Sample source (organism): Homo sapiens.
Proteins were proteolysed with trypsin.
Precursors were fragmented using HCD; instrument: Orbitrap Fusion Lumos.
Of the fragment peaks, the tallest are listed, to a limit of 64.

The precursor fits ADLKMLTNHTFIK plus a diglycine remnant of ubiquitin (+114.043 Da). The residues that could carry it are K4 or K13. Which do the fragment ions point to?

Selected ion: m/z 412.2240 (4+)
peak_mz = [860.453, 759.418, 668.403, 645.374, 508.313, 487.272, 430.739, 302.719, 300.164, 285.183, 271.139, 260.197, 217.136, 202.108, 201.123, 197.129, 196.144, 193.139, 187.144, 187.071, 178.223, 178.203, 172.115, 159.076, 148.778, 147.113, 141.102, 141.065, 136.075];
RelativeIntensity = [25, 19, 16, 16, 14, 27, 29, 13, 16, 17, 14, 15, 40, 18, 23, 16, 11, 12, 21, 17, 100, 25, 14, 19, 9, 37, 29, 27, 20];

Assigned site K4: ADLK[GG]MLTNHTFIK. The fragment evidence, y1 at 147.113, y7²⁺ at 430.739 and y7 at 860.453, agrees with K4 but not with K13.

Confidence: near certain
Fragment annotation: y1 at 147.113, a2 at 159.076, b2 at 187.071, y2 at 260.197, y7²⁺ at 430.739, y8²⁺ at 487.272, y4 at 508.313, y5 at 645.374, y6 at 759.418, y7 at 860.453